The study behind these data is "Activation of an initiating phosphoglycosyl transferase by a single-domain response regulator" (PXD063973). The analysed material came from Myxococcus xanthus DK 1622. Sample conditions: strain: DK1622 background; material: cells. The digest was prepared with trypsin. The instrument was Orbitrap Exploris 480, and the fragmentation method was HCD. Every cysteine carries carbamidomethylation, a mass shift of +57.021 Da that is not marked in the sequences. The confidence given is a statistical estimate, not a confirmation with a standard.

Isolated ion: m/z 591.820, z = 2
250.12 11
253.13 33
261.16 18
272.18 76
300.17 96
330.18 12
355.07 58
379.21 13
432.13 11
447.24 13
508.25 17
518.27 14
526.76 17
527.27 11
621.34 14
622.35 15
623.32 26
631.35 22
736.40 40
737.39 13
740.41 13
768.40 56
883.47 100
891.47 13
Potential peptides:
#1 LWFLEQLHP (confidence 0.80)
#2 LWFIEQLHP (confidence 0.20)
These differ only by I and L, which have the same mass.
Peaks accounted for for the leading candidate: 253.13 (y2), 623.32 (y5), 736.40 (y6), 883.47 (y7), 300.17 (b2), 447.24 (b3), 526.76 (y8-17^2+), 272.18 (a2), 261.16 (int. FL), 379.21 (int. QLH), 508.25 (int. EQLH)